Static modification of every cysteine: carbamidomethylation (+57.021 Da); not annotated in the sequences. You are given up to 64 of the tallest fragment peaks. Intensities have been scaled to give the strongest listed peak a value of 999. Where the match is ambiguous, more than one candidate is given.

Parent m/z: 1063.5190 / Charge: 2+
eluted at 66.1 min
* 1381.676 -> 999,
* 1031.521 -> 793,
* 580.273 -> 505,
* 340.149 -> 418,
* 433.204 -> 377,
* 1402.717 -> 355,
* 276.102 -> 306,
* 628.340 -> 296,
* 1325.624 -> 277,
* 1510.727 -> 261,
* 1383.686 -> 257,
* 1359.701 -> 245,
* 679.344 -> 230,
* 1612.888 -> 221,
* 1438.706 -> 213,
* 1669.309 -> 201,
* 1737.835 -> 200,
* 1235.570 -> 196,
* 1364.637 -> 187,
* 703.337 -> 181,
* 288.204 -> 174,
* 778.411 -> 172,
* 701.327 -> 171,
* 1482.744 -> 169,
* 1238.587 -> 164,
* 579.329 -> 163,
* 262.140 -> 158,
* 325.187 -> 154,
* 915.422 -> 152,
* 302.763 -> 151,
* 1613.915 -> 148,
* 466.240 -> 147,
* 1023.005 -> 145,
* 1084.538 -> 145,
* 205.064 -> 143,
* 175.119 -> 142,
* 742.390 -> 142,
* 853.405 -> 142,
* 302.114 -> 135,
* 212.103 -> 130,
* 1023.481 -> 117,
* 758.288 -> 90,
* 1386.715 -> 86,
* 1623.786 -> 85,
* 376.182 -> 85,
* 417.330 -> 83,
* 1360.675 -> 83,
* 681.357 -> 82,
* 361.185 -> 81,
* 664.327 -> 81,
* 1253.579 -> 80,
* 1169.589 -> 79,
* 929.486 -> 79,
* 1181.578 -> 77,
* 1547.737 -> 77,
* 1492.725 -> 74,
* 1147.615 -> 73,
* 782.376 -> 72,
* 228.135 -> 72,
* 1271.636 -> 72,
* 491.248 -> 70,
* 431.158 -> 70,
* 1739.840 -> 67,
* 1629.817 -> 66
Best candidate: GM(+15.99)ALNLEPDNVGVVVFGNDK + a sodium ion in place of a proton (+21.982 Da) (site open) [probable]
Protein match: ATP synthase subunit alpha, mitochondrial (blw, P35381)
Residues: 103-122
Measured neutral mass: 2125.023 Da
Peak identities:
- y13, 1381.676
- p-CH4SO^2+, 1031.521
- y5, 580.273
- y4, 433.204
- b3, 276.102
- y14, 1510.727
- b14-CH4SO, 1383.686
- y6, 679.344
- y16, 1737.835
- y13-NH3, 1364.637
- y7, 778.411
- y2, 262.140
- b4-CH4SO, 325.187
- b9-CH4SO, 915.422
- b2, 205.064
- b3-CH4SO, 212.103
- y15, 1623.786
- y3, 376.182
- b7-CH4SO, 681.357
- y14-H2O, 1492.725
- y11, 1147.615
- b16-CH4SO, 1629.817

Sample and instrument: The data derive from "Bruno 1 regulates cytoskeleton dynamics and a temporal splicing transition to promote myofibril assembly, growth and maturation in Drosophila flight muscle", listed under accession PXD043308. The sample is from Drosophila melanogaster. Sample conditions: material: flight muscle. The peptides result from digestion with trypsin. MS instrument: Q Exactive HF | fragmentation: HCD.